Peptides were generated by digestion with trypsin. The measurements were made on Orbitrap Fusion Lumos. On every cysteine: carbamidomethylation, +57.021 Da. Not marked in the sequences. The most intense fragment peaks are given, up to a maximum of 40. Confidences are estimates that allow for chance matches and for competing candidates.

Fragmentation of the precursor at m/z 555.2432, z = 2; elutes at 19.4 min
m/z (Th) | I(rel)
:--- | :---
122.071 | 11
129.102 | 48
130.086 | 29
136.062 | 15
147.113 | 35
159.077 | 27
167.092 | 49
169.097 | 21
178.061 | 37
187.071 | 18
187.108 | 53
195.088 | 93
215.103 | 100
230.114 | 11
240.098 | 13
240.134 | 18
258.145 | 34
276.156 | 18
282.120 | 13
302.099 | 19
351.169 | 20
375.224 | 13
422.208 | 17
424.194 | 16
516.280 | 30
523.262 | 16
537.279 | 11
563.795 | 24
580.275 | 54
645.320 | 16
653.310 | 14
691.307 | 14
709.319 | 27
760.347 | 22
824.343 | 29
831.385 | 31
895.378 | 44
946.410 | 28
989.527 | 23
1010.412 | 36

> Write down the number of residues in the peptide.
Number of residues: 11.

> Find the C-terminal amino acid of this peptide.
Lysine, symbol K.

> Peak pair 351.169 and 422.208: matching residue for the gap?
gap=71.039; residue=alanine (A); residue mass=71.037

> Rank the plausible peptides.
VDADEGTAM(ox)GK
Match confidence: 0.99

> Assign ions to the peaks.
y1-H2O at 129.10, y1-NH3 at 130.09, y1 at 147.11, int. GT at 159.08, int. DA at 187.07, a2 at 187.11, b2 at 215.10, int. GTA at 230.11, a3 at 258.15, int. DAD at 302.10, y3 at 351.17, y4 at 422.21, y6-CH4SO at 516.28, y6 at 580.28, y7-CH4SO at 645.32, y7-H2O at 691.31, y7 at 709.32, y8-CH4SO at 760.35, y8 at 824.34, y9-CH4SO at 831.39, y9 at 895.38, y10-CH4SO at 946.41, y10 at 1010.41